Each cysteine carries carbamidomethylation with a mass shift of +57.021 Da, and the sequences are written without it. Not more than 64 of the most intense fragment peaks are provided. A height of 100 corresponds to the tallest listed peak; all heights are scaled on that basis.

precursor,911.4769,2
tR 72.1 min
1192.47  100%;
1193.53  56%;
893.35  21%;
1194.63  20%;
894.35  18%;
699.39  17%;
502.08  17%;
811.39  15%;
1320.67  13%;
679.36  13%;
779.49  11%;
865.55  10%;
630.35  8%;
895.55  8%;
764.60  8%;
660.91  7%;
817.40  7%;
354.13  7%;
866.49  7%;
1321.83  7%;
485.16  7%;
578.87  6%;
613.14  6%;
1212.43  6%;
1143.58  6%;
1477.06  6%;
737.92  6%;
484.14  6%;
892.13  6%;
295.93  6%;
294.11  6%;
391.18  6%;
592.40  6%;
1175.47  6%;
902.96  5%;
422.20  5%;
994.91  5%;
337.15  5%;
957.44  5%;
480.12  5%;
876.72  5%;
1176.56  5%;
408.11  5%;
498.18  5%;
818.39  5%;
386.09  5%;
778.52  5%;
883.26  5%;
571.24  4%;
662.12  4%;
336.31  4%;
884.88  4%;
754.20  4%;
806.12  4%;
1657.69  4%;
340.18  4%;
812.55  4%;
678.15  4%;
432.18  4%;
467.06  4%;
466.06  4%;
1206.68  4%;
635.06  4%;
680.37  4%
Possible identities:
1. STANQKPTESVSLNAFK, probability 99%
Calculated monoisotopic mass: 1820.9268 Da
Matched intensity: 55%
Protein: Dipeptide and tripeptide permease A (dtpA, Q8X651)
Residues the ladder does not order: S1-T2, A3-Q5, P7-E9, L13-A15, F16-K17
Fragment ions:
1192.47 → y11
1193.53 → y11 isotope
699.39 → a7
502.08 → b5
811.39 → b8-NH3
1320.67 → y12
679.36 → y6
865.55 → y8
630.35 → b6
660.91 → y12^2+
817.40 → y15^2+
866.49 → y8 isotope
1321.83 → y12 isotope
485.16 → b5-NH3
1143.58 → b11
484.14 → b5-H2O
294.11 → y2
592.40 → y5
957.44 → b9
778.52 → y7
812.55 → b8-NH3 isotope
680.37 → y6 isotope

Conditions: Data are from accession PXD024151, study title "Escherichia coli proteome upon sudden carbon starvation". The sample is from Escherichia coli. Sample conditions: material: cells. Digestion enzyme: trypsin. The peptide ions were fragmented by CID; the mass spectrometer was LTQ Orbitrap Elite. Fragment masses are of low resolution, good to about 0.5 m/z.